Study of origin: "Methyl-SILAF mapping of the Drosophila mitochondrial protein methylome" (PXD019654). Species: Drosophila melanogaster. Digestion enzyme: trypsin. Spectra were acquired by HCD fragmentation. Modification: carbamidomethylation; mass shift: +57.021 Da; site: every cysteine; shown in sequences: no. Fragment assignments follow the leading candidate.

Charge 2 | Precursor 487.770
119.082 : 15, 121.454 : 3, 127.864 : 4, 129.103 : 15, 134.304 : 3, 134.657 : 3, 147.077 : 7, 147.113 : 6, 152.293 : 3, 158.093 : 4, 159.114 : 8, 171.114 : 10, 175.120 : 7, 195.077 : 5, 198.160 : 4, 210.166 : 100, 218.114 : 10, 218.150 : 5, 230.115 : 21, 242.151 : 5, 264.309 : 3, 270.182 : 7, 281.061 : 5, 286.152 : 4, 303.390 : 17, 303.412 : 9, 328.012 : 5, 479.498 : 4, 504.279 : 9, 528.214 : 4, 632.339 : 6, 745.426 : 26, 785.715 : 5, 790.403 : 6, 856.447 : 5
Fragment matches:
y_1	147.11
y_2	218.15
y_5	504.28
y_6	632.34
y_7	745.43
b_2	230.12
y_1-H2O	129.10
Possible sequences:
- TQLQSQAAK (99%)
Bonds covered: 5 of 8
Protein match: RE38146p (Dmel\CG8323, Q7JZE8)
Protein positions: 131-139
Protein's organism: Drosophila melanogaster
Measured neutral mass: 973.525 Da
Order not shown by the fragments: T1-Q2, S5-A7